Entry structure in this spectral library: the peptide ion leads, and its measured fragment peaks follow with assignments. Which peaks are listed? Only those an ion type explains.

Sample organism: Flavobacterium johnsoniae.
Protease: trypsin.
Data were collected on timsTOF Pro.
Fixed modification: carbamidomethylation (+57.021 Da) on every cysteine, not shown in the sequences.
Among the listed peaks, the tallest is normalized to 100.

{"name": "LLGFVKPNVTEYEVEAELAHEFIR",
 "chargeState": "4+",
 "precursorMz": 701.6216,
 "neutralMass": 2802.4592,
 "mzs": [435.2704, 523.2083, 564.3173, 598.8128, 657.3381, 713.3629, 772.4053, 803.4012, 867.9262, 885.4958, 886.4983, 1014.5411, 1085.5759, 2146.0349, 2577.3091, 2690.3879],
 "intensities": [18, 19, 19, 10, 28, 8, 36, 13, 8, 11, 12, 13, 14, 74, 100, 38],
 "assignment": ["y3", "internal TEYE", "y4", "y10-18(2+)", "y11(2+)", "y12-17(2+)", "y6", "y13(2+)", "y14(2+)", "y7", "y7 M+1", "y8", "y9", "y18", "y22", "y23"]}
Probability: 0.99

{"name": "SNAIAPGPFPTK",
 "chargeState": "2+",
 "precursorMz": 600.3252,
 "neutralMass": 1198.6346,
 "mzs": [245.1229, 256.0944, 273.1188, 342.1797, 345.2113, 368.1920, 369.1758, 386.2047, 407.7276, 475.2606, 589.3382, 646.3530, 743.4095, 814.4453, 927.5322, 998.5717],
 "intensities": [3, 4, 17, 3, 5, 7, 5, 3, 4, 3, 8, 7, 100, 58, 36, 4],
 "assignment": ["a3", "b3-17", "b3", "internal PFP", "y3", "b4-18", "b4-17", "b4", "y8(2+)", "y4-17", "y5", "y6", "y7", "y8", "y9", "y10"]}
Probability: 0.99